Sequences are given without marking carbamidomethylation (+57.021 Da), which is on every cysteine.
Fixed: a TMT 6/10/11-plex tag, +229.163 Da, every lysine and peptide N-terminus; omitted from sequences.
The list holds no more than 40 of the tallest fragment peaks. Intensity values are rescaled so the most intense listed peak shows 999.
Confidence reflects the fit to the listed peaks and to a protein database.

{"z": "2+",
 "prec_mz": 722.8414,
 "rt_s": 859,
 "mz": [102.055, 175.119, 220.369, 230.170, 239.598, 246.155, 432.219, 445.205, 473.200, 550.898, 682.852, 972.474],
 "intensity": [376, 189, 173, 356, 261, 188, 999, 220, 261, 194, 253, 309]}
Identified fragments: 175.119: y1 | 246.155: y2 | 432.219: y4 | 972.474: y9 | 473.200: b1 | 445.205: a1 | 102.055: E immonium | 230.170: intact tag
Candidate: Y(ph)PSQLDGEAR
Certainty: probable
PTMs: phosphorylation on Y1; Chemical formula: C56[13C]4H95N15[15N]O23P; Bonds covered: 4 of 9; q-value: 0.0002; Taxon: Homo sapiens; Observed mass: 1443.668 Da; Order not fixed by the main ion series: P2-D6, G7-E8

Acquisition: The biological source of the sample is Homo sapiens. Conditions of this sample: material: epithelial cells; health: HER2-positive breast cancer; extract: phosphotyrosine immunoprecipitation and IMAC phosphopeptide enrichment. The proteins had been digested by trypsin. Fragmentation by HCD; spectra measured on Q Exactive.